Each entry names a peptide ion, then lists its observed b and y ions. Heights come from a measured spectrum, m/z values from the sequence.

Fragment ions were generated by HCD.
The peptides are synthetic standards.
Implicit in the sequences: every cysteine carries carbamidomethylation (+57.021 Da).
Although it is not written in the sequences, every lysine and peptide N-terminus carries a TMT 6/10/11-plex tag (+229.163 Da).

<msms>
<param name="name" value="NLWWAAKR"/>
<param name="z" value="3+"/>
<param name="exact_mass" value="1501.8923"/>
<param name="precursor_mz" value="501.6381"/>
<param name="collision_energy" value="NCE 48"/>
<masses>344.213 457.297 175.119 643.377 674.451 829.456 860.530 430.769 337.729 603.414 900.493 523.808 532.377 580.351 971.530 1046.610 266.692</masses>
<heights>100 70 57 26 8 5 5 4 3 3 3 2 2 2 2 2 1</heights>
<ion>"b1" "b2" "y1" "b3" "y4" "b4" "y5" "y5^2+" "y4^2+" "y3" "b5" "y6^2+" "y2" "y7^2+" "b6" "y6" "y2^2+"</ion>
</msms>

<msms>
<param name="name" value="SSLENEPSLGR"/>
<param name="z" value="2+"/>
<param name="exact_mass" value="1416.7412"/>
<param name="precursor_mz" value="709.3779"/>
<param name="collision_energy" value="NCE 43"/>
<masses>529.309 646.361 175.119 760.404 404.234 889.446 517.318 317.202 772.395 232.140 345.224 901.437 658.352 432.257 1101.553 1014.521 1073.531 1243.637 986.499</masses>
<heights>100 45 44 37 34 31 29 23 16 12 8 7 6 5 5 4 4 4 3</heights>
<ion>"y5" "b4" "y1" "b5" "b2" "b6" "b3" "b1" "y7" "y2" "y3" "y8" "y6" "y4" "y10" "y9" "b8" "b10" "b7"</ion>
</msms>

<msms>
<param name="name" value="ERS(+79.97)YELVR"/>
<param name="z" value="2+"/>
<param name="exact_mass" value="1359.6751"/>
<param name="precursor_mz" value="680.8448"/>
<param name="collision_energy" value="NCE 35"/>
<masses>175.119 387.271 679.377 515.314 359.213 274.187 516.314 544.255 487.713 846.376 974.418 593.789</masses>
<heights>100 38 22 21 14 13 12 9 7 4 4 3</heights>
<ion>"y1" "y3" "y5" "b2" "b1" "y2" "y4" "b6^2+" "b5^2+" "y6" "b5" "b7^2+"</ion>
</msms>